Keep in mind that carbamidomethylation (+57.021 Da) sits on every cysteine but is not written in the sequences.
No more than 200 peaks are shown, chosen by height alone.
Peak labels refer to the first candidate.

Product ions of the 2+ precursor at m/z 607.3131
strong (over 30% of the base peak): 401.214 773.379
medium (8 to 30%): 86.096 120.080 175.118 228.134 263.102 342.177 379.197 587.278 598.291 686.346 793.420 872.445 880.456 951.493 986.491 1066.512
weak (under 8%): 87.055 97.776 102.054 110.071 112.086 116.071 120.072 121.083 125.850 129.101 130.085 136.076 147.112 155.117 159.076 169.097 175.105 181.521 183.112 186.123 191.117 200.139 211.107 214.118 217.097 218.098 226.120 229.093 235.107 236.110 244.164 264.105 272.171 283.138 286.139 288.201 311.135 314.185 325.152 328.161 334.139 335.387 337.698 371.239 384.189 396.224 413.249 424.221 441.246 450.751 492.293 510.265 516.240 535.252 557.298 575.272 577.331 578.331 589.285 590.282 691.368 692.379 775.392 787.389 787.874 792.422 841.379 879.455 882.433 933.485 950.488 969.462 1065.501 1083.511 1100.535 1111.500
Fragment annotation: 175.118 [y1], 401.214 [y3], 516.240 [y4], 587.278 [y5], 686.346 [y6], 773.379 [y7], 872.445 [y8], 986.491 [y9], 1100.535 [y10], 228.134 [b2], 342.177 [b3], 441.246 [b4], 384.189 [y3-NH3], 969.462 [y9-NH3], 1083.511 [y10-NH3], 211.107 [b2-NH3], 325.152 [b3-NH3], 424.221 [b4-NH3], 510.265 [b5-H2O], 200.139 [a2], 314.185 [a3], 413.249 [a4], 186.123 [internal NV-CO], 214.118 [internal NV], 229.093 [internal NN], 286.139 [internal VAD], 328.161 [internal NNV], 86.096 [immonium L/I], 87.055 [immonium N], 102.054 [immonium E], 112.086 [immonium R-NH3]
Ranked matches:
#1 LNNVSVADPER | 99%
Theoretical neutral mass: 1212.6099 Da; Taxon: Toxoplasma gondii; Neutral mass: 1212.612 Da
Likely co-fragmented peptide: FDASTNSTTLR/2 at m/z 606.80, with 263.102 [b2], 288.201 [y2], 334.139 [b3], 577.331 [y5], 691.368 [y6], 792.422 [y7], 879.455 [y8], 950.488 [y9]

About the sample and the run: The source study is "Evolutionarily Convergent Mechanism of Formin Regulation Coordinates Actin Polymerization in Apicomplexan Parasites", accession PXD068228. The sample material stems from Toxoplasma gondii ME49. Sample details: strain: ME49; extract: in-gel tryptic digest. Proteins were digested with trypsin. Measured on Orbitrap Eclipse.